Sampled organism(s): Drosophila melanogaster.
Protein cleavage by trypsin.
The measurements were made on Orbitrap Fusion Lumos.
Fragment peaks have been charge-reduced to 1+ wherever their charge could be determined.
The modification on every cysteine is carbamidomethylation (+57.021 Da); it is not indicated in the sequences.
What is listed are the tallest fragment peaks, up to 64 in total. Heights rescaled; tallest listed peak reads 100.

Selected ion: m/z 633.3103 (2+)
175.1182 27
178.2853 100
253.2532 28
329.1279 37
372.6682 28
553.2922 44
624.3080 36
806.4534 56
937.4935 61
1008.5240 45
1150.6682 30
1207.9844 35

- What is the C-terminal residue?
  Arginine (R)

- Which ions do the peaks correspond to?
  175.1182 y1 | 806.4534 y6 | 937.4935 y7 | 1008.5240 y8 | 553.2922 y9^2 | 329.1279 b3 | 624.3080 precursor-H2O^2

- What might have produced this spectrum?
  CPAMYQNIIR
Certainty: 0.99

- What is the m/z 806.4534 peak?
  Identity of m/z 806.4534: y6 - the last 6 residues (YQNIIR), charge 1+.

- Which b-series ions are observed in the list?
  b3.

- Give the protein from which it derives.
  Tryptophan--tRNA ligase, cytoplasmic (TrpRS, Q0KI98), residues 205 to 214.